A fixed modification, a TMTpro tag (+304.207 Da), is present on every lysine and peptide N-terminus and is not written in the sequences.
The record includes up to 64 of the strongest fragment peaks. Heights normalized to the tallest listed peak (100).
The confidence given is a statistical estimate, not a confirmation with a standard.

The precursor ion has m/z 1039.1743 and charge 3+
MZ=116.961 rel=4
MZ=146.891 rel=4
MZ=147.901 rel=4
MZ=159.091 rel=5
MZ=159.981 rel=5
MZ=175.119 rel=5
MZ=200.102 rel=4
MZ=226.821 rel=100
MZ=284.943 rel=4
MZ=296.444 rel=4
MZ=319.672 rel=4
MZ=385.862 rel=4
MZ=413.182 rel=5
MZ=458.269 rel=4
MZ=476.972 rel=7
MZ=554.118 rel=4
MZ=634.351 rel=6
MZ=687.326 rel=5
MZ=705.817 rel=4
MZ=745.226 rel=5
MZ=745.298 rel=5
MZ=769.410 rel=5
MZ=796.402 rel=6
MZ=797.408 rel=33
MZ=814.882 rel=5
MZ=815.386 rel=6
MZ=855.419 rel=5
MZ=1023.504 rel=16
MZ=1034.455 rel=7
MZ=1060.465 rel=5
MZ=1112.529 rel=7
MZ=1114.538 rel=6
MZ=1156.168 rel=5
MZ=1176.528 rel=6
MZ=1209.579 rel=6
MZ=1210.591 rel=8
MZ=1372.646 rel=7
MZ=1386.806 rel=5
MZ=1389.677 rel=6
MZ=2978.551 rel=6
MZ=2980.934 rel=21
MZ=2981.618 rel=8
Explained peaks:
175.119  y1
458.269  y4
1034.455  y9
1176.528  y11
634.351  b3
797.408  b4
1023.504  b6
1209.579  b7
1372.646  b8
1112.529  y11-CH4SO
769.410  a4
413.182  int(PEW)
159.091  imm. W
1210.591  b7 iso1
Interpretation: SQNYPEWYQQVIVAADM[+15.9949]AENSPVR 0.90
Modified residues: oxidation on M17; Theoretical neutral mass: 3114.5041 Da; Cleavages seen: 9 of 23; Residues whose order the peaks leave open: S1-N3, P5-E6, Q9-V13, D16-N20, S21-V23

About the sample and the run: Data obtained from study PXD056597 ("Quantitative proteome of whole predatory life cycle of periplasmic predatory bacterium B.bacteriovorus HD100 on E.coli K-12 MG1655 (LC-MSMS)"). The origin of the sample is Bdellovibrio bacteriovorus HD100. Sample details: strain: HD100 and K-12 MG1655; material: cell pellet; genotype: wild type; medium: Ca/HEPES buffer. Cleavage enzyme: trypsin. The instrument was Orbitrap Fusion Lumos.